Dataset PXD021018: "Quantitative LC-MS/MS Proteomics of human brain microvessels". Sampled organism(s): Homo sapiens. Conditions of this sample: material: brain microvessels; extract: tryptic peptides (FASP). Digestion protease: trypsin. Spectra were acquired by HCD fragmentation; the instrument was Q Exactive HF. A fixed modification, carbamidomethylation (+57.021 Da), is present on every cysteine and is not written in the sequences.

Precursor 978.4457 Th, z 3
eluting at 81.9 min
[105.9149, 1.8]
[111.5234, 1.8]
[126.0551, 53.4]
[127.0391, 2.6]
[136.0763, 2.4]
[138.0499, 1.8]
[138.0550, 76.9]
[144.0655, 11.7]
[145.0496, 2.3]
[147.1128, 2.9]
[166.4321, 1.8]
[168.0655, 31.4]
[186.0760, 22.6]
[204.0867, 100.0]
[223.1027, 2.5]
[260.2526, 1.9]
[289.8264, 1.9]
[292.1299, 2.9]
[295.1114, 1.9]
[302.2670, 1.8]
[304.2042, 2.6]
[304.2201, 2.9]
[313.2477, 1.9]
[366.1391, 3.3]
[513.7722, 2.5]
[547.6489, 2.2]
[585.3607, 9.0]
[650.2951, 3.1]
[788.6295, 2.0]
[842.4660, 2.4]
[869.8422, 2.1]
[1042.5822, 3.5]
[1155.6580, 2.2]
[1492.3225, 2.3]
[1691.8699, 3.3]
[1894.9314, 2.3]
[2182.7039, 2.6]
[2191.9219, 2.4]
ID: YMQNLTVEQPIEVK carrying about 1241 Da of N-glycan of unsettled composition
Assignment confidence: 90%
Observed mass: 2932.315 Da
Peak labels: 136.0763 [Imm-Y]; 138.0550 [HexNAc fragment]; 144.0655 [HexNAc fragment]; 147.1128 [y1]; 168.0655 [HexNAc-2H2O]; 186.0760 [HexNAc-H2O]; 204.0867 [HexNAc]; 295.1114 [b2]; 366.1391 [HexHexNAc]; 585.3607 [y5]; 650.2951 [b5]; 842.4660 [y7]; 1042.5822 [y9]; 1155.6580 [y10]; 1691.8699 [Y0]; 1894.9314 [Y1]